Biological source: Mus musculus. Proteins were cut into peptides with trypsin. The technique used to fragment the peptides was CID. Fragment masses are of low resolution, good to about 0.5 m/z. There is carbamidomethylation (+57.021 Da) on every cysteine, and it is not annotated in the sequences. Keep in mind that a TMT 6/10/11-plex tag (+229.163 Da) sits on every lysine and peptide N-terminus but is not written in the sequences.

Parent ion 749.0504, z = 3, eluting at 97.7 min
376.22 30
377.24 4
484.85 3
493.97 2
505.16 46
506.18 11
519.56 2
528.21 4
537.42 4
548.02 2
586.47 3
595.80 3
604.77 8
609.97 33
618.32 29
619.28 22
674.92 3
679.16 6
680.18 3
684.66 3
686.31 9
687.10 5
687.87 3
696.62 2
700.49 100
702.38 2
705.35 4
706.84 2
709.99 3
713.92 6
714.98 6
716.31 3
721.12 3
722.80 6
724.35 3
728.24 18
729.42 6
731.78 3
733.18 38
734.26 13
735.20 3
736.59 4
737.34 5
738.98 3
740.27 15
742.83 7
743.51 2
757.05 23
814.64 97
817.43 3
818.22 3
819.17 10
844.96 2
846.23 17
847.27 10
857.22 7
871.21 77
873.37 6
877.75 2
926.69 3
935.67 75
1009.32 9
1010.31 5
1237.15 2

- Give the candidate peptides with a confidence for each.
  VHSWSCSYYLDLEK
Conf.: high
Other possibilities: nothing close

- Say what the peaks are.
  y1: 376.22
y1 isotope: 377.24
y2: 505.16
y2 isotope: 506.18
y3: 618.32
b9(2+): 700.49
y4: 733.18
y4 isotope: 734.26
b10(2+): 757.05
b11(2+): 814.64
y5: 846.23
y5 isotope: 847.27
b12(2+): 871.21
b13(2+): 935.67
y6: 1009.32
y6 isotope: 1010.31

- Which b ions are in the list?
  b9, b10, b11, b12 and b13.

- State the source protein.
  Synaptosomal-associated protein 47 (Snap47, Q8R570), residues 7 to 20.